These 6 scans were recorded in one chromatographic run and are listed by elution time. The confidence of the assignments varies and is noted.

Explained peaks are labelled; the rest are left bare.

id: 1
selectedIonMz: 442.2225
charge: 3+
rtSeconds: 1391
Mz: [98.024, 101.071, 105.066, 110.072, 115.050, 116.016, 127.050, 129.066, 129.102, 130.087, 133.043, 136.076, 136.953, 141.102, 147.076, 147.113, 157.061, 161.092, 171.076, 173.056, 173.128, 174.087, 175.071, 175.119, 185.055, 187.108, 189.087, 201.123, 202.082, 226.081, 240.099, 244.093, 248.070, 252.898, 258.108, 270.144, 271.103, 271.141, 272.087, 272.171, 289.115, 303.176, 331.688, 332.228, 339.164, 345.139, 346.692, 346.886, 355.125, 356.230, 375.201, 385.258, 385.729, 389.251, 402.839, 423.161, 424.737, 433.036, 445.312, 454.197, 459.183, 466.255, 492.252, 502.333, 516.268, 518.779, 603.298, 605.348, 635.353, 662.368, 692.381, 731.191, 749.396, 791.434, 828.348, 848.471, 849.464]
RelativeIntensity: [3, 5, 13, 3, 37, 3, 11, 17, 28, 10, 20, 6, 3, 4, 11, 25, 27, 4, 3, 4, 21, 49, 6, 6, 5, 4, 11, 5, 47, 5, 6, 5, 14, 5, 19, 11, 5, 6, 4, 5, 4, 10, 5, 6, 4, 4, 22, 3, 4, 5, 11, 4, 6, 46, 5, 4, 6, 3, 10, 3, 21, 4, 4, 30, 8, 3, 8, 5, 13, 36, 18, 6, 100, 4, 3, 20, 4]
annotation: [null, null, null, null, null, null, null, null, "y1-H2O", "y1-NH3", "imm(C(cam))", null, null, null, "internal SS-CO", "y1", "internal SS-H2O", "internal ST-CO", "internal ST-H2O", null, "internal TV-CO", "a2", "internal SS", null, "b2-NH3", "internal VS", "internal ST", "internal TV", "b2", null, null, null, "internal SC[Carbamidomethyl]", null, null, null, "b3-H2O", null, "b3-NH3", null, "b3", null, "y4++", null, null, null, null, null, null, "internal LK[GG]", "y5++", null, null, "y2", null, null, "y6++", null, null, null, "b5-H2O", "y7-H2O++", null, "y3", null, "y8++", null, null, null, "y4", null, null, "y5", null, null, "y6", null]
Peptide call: NSSSTVSC[Carbamidomethyl]LK[GG]K (99%)
Calculated monoisotopic mass: 1323.6453 Da; Error: +0.3 ppm; Cleavages seen: 8 of 10; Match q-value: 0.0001

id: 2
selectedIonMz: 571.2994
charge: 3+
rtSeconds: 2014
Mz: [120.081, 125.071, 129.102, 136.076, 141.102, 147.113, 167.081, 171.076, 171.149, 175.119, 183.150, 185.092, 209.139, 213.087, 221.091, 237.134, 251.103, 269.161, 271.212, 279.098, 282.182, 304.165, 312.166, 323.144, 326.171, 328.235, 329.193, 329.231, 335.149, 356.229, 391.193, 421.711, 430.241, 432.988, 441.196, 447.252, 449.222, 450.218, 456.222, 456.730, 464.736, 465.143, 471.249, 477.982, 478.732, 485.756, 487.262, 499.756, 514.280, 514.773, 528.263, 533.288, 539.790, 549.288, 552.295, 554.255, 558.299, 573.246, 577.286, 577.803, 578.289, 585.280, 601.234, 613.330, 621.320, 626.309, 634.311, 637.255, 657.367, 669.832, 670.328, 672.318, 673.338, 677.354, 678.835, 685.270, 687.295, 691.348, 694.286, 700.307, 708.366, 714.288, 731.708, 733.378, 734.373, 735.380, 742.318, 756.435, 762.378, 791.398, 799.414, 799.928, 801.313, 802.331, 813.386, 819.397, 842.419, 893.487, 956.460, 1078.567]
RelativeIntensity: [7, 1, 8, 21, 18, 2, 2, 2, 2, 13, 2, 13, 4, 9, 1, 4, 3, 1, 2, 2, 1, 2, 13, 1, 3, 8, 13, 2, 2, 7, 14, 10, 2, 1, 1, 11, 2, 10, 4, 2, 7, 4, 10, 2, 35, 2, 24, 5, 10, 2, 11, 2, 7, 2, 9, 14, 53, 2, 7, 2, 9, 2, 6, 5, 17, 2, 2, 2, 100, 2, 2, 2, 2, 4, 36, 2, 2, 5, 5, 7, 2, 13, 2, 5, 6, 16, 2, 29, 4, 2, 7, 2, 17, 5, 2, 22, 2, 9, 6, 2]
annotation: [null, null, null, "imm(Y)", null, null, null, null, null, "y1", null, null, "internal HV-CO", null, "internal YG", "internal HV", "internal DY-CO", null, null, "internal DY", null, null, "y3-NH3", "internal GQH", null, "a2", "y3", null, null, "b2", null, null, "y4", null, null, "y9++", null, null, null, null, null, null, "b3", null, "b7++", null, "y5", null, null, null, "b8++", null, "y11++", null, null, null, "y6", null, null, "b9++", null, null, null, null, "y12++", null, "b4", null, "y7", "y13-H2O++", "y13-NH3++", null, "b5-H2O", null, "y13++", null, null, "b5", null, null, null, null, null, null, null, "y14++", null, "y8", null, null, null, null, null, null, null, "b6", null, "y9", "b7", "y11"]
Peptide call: K[GG]LDYGQHVVAGTPGR (99%)
Calculated monoisotopic mass: 1710.8802 Da; Error: -2.2 ppm; Cleavages seen: 13 of 14; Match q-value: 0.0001

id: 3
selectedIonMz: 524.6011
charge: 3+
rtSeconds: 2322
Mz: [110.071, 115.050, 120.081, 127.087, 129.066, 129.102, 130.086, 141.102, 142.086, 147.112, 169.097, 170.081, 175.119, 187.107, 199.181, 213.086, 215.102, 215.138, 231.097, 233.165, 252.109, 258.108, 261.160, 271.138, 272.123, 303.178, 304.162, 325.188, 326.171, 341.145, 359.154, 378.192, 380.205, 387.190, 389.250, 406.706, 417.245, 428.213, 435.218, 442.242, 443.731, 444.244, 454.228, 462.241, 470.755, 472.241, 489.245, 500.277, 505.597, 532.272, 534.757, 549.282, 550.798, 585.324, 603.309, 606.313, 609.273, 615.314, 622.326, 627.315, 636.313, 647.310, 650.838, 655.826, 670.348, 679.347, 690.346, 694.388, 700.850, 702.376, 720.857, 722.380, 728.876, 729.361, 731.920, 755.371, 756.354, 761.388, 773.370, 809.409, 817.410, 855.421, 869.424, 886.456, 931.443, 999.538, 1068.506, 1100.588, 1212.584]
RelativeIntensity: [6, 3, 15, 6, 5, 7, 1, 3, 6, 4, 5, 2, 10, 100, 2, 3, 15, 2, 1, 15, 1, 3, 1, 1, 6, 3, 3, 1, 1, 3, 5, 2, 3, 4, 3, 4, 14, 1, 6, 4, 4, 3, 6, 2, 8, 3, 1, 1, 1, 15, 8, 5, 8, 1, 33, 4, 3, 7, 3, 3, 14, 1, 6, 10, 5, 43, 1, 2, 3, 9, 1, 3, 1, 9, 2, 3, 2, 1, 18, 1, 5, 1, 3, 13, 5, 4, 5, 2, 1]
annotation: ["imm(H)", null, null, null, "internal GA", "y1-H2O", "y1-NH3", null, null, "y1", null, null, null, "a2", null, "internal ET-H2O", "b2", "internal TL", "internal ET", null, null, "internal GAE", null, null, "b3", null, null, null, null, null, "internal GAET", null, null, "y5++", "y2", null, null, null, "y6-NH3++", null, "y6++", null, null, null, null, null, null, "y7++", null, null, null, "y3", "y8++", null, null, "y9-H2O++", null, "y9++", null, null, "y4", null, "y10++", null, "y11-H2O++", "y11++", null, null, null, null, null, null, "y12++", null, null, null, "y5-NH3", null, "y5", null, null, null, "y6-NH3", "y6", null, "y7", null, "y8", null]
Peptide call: DVGAETLLHSC[Carbamidomethyl]K[GG]K (99%)
Calculated monoisotopic mass: 1570.7773 Da; Error: +2.6 ppm; Cleavages seen: 12 of 12; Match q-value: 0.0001

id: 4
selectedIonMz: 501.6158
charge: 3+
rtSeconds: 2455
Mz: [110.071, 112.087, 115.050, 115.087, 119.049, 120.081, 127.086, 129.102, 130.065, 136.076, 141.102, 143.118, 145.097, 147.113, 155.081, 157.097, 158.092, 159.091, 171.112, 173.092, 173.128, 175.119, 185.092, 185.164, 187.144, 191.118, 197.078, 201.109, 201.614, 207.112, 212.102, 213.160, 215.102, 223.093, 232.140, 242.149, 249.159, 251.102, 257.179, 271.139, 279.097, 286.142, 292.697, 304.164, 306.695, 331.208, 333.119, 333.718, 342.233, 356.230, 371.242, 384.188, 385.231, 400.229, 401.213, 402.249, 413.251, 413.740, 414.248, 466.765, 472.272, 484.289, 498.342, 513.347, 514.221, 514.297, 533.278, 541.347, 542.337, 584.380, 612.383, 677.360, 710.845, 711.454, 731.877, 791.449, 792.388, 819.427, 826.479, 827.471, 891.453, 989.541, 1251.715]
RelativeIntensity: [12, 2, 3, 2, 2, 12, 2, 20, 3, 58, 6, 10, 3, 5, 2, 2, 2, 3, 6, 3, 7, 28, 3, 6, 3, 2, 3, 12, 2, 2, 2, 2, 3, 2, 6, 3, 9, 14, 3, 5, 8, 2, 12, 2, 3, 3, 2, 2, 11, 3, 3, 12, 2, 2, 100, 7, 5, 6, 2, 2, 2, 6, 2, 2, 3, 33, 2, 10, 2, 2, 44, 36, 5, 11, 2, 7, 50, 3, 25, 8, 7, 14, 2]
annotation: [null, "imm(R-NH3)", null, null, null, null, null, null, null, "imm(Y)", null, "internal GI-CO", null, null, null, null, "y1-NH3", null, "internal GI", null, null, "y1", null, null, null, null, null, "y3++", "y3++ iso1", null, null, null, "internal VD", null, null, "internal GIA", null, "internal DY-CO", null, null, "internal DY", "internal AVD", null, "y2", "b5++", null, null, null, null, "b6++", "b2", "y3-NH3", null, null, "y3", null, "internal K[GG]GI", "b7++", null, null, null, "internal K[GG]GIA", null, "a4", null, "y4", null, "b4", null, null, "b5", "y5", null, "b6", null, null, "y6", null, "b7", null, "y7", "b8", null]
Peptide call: KK[GG]GIAVDYLPER (90%); or K[GG]KGIAVDYLPER (5%)
The peaks do not settle the modification site.
Calculated monoisotopic mass: 1501.8253 Da; Error: +0.2 ppm; Cleavages seen: 9 of 11; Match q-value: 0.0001

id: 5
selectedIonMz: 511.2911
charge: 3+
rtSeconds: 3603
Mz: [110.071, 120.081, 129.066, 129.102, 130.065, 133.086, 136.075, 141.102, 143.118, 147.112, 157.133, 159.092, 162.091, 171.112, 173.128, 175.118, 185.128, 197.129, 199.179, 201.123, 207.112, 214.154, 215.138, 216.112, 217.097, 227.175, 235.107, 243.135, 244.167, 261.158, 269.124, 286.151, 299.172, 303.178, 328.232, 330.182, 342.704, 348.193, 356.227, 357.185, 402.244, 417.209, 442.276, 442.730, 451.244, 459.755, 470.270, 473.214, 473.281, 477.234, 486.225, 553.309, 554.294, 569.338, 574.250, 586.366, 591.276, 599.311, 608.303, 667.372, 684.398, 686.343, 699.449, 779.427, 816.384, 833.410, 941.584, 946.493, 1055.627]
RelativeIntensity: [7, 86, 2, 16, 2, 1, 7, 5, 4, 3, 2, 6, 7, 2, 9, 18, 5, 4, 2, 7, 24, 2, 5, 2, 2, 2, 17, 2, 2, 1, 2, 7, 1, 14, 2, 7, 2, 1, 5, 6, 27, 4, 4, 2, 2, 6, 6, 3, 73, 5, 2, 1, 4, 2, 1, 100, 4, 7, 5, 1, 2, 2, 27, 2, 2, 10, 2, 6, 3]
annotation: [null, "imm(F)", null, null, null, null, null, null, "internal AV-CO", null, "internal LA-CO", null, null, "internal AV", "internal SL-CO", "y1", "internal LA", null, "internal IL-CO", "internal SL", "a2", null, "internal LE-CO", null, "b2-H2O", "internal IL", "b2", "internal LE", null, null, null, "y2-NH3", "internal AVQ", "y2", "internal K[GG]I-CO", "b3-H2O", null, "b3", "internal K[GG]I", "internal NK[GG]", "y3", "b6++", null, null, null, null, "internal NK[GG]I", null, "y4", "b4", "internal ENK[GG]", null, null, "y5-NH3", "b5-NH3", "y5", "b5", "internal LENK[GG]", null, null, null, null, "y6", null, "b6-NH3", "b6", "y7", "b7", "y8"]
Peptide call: FSLENK[GG]ILAVQR (99%)
Calculated monoisotopic mass: 1530.8518 Da; Error: -0.2 ppm; Cleavages seen: 10 of 11; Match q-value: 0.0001

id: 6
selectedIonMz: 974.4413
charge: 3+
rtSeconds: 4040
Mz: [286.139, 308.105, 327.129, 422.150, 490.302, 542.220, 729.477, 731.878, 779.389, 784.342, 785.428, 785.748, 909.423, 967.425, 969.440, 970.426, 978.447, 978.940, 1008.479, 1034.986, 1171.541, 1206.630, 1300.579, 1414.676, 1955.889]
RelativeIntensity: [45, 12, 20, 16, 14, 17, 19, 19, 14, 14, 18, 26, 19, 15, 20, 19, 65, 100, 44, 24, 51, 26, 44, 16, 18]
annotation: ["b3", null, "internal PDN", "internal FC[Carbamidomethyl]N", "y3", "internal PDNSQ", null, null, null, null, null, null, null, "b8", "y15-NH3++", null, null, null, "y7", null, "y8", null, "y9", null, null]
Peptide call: AVDFC[Carbamidomethyl]NFIPDNSQLEYTQEC[Carbamidomethyl]K[GG]TK (80%); or AVDFC[Carbamidomethyl]NFIPDNSQLEYTQEC[Carbamidomethyl]KTK[GG] (10%)
The peaks do not settle the modification site.

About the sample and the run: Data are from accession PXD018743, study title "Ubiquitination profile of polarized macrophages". The sample under study is from Mus musculus. Recorded for this sample: material: macrophages; treatment: vehicle (PBS); extract: K-ε-GG ubiquitin remnant peptide enrichment. The protease here was trypsin. Tandem mass spectra were obtained on Q Exactive by means of HCD fragmentation.